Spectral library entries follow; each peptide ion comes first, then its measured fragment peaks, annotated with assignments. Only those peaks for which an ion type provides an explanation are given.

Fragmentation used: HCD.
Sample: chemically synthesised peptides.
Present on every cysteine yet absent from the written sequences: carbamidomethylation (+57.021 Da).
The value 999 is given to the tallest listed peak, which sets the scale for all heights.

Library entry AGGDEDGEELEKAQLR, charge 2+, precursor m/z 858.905
102.055 121 Imm-E
129.066 232 b2
158.091 105 a3
173.055 194 internal GD
175.119 482 y1
186.087 222 b3
187.071 178 internal GE
217.080 64 internal DE-CO
230.077 289 internal GGD
245.076 319 internal DE
259.092 71 internal EE
271.175 72 y2-NH3
284.088 139 internal GDE-H2O
288.202 221 y2
298.104 83 internal GEE-H2O
301.114 450 b4
302.096 231 internal GDE
316.113 150 internal GEE
359.118 112 internal GGDE
360.104 102 internal DED
402.161 72 a5
412.145 141 b5-H2O
416.261 347 y3
417.124 79 internal GDED
430.155 105 b5
431.140 123 internal EDGE
484.778 73 y8-H2O^2+
487.298 798 y4
527.173 111 b6-H2O
545.182 97 b6
584.193 65 b7-H2O
586.815 257 y10^2+
598.367 99 y5-NH3
615.393 979 y5
644.329 122 y11^2+
699.839 110 y12-H2O^2+
708.844 97 y12^2+
713.235 84 b8-H2O
726.422 96 y6-H2O
727.413 92 y6-NH3
744.435 949 y6
823.390 70 y15^2+
968.558 161 y8-H2O
986.562 873 y8
1097.586 67 y9-H2O
1115.608 269 y9
1172.625 999 y10
1269.638 82 y11-H2O
1287.652 591 y11
1398.686 81 y12-H2O
1416.687 124 y12
Probability: 99%

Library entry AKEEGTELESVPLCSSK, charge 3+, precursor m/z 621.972
129.102 89 y1-H2O
147.112 15 y1
183.149 21 internal PL-CO
200.140 25 b2
211.144 18 internal PL
215.139 17 internal EL-CO
243.134 35 internal EL
274.121 20 internal LC
312.155 19 b3-NH3
321.176 24 y3
346.176 297 y6^2+
371.175 35 internal PLC
481.206 93 y4
485.229 16 b9-H2O^2+
494.231 21 b9^2+
515.246 13 b5
528.746 48 b10-H2O^2+
537.751 26 b10^2+
578.277 16 b11-H2O^2+
594.292 58 y5
598.282 19 b6-H2O
616.294 33 b6
673.333 27 y6-H2O
674.321 15 y6-NH3
691.344 999 y6
727.328 38 b7-H2O
745.336 128 b7
790.413 47 y7
840.410 27 b8-H2O
858.421 70 b8
877.445 105 y8
987.464 37 b9
1006.484 37 y9
1056.485 141 b10-H2O
1074.494 81 b10
1173.558 28 b11
Probability: 99%